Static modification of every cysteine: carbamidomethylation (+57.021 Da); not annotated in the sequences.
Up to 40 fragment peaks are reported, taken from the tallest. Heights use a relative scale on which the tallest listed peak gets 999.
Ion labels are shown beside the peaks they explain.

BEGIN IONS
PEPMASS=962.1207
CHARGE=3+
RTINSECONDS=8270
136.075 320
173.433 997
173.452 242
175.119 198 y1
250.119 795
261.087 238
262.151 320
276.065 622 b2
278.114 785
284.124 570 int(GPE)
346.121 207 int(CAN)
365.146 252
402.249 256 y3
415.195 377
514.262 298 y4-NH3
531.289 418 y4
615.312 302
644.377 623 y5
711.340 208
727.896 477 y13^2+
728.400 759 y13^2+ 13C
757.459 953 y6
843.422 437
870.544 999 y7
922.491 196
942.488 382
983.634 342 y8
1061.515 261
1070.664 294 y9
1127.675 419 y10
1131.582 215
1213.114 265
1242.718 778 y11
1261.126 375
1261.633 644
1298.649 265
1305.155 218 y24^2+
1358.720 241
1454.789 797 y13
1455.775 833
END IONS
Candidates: {"DCVGPEVEQACANPDN(deam)GSIILLENLR": "90%"}
Modified residues: deamidation on N16; Chemical formula: C119H194N34O45S2; Error: +0.8 ppm; Matched intensity: 51%; Cleavages seen: 12 of 25; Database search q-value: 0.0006; Source protein: Phosphoglycerate kinase 2 (Pgk2, P09041); Residues: 98-123; Precursor neutral mass: 2883.340 Da

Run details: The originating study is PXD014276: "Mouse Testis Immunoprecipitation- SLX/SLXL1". Sample source (organism): Mus musculus. The proteins were cleaved with trypsin. These are HCD spectra.